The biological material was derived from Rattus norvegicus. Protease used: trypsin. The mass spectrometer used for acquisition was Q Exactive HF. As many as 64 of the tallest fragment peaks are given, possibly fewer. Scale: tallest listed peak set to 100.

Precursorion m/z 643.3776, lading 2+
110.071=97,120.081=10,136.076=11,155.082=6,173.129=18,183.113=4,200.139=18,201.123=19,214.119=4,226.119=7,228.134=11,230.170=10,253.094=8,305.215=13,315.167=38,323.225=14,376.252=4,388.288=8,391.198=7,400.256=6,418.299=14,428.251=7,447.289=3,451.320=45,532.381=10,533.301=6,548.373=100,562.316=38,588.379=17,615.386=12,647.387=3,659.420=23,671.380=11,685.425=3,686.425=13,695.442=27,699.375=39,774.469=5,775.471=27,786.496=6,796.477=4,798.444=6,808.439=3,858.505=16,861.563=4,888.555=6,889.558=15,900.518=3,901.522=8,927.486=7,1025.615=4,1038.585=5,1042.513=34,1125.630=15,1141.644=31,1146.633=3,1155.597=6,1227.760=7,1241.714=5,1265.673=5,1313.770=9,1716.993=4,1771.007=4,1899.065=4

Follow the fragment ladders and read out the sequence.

At charge 2+, a precursor m/z of 643.3776 gives a neutral mass of 1284.741 Da.

y series from the C-terminal end, starting value H2O + H+ (19.018):
y1 451.320: +432.302 = K(+304.21)
y2 548.373: +97.053 = P
y3 695.442: +147.069 = F
y4 858.505: +163.063 = Y
From the end of the y ladder to the whole peptide (MH+): 427.24 = residues not identified by this step

We read the b series from the N-terminus, starting from a proton (1.007):
b2 201.123: +200.116 = maybe L/I + S, or T + V; order not shown
b3 315.167: +114.044 = N
b4 428.251: +113.084 = L/I

What the steps support is [200.116 Da]NLYFPK[TMTpro]; they leave the rest open. Leu and Ile weigh the same, so both are written L.

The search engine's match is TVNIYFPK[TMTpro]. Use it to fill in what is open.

Gap 200.116 -> TV (200.116)
Peptide mass: 1284.740 Da (calculated).

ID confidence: 99%
Assignments: {"y1": 451.320, "y2": 548.373, "y3": 695.442, "y4": 858.505, "b2": 201.123, "b3": 315.167, "b4": 428.251, "b2-H2O": 183.113, "a2": 173.129, "a4": 400.256, "int. NIY": 391.198, "imm. F": 120.081, "imm. Y": 136.076, "intact tag": 305.215}